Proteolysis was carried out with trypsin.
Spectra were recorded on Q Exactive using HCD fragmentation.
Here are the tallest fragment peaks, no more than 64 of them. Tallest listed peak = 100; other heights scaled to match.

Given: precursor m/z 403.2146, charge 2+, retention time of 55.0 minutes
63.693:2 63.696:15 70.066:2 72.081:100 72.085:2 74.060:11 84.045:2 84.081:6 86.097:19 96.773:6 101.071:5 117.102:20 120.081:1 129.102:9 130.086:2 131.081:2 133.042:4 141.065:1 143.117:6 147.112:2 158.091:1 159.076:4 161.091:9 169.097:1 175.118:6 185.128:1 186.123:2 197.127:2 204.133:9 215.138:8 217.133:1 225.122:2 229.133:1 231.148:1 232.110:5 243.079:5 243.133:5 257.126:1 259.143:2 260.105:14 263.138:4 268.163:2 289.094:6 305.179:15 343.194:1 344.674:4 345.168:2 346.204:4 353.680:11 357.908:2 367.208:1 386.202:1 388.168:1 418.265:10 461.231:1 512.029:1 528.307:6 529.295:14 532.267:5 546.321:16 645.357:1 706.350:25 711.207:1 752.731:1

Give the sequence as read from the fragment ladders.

For precursor m/z 403.2146 and charge 2+: neutral mass 804.415 Da.

y series from the C-terminal end, starting value H2O + H+ (19.018):
y1 147.112: +128.094 = K
y2 204.133: +57.021 = G
y3 305.179: +101.046 = T
y4 418.265: +113.086 = L/I
y5 546.321: +128.056 = Q
y6 706.350: +160.029 = C(+57.02)
MH+ - last y ion: 99.07 = V

The assignment is VC(cam)QLTGK, and calculation gives its mass as 804.416 Da. Telling L from I takes more than these masses.

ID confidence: almost certain, 99%
Peak assignments:
- y1, 147.11
- y2, 204.13
- y3, 305.18
- y4, 418.27
- y5, 546.32
- y6, 706.35
- y6++, 353.68
- b2, 260.11
- y1-H2O, 129.10
- y1-NH3, 130.09
- y2-H2O, 186.12
- y5-H2O, 528.31
- y5-NH3, 529.30
- y6-H2O++, 344.67
- y6-NH3++, 345.17
- a2, 232.11
- internal TG-CO, 131.08
- internal TG-H2O, 141.07
- internal TG, 159.08
- internal LT-H2O, 197.13
- internal LT, 215.14
- internal C(cam)Q, 289.09
- internal QLT, 343.19
- imm(V), 72.08
- imm(T), 74.06
- imm(Q-NH3), 84.05
- imm(K-NH3), 84.08
- imm(L/I), 86.10
- imm(Q), 101.07
- imm(C(cam)), 133.04